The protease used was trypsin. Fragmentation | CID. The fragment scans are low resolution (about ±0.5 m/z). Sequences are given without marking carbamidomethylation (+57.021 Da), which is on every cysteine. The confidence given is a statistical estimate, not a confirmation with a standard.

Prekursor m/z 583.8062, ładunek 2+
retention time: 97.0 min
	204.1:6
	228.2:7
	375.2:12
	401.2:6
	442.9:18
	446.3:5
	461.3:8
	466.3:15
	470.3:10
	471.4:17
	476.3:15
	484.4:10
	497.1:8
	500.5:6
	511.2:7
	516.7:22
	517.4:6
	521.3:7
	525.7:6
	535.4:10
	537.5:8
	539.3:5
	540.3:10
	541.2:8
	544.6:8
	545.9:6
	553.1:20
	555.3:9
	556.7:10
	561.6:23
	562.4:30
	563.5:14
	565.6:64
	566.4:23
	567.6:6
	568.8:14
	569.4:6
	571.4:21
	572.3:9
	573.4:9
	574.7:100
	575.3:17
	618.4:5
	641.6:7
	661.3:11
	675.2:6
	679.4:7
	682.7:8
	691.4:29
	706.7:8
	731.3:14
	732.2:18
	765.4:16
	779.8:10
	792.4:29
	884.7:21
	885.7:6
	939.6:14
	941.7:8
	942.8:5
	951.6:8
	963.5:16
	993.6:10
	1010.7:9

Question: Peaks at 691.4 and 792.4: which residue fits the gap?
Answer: A difference of 101.0 is observed; it matches threonine (T), residue mass 101.0.

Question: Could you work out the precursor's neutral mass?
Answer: The value is 1165.598 Da, the product of (m/z − 1.00728) and 2.

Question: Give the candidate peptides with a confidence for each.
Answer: [+43.0058]-IAFTGSTEIGK (highly likely)

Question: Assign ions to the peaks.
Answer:
- 204.1: y2
- 446.3: y4
- 691.4: y7
- 792.4: y8
- 939.6: y9
- 470.3: y9²⁺
- 228.2: b2
- 375.2: b3
- 476.3: b4
- 963.5: b9
- 574.7: p-H2O²⁺

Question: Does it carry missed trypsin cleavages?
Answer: No site was missed.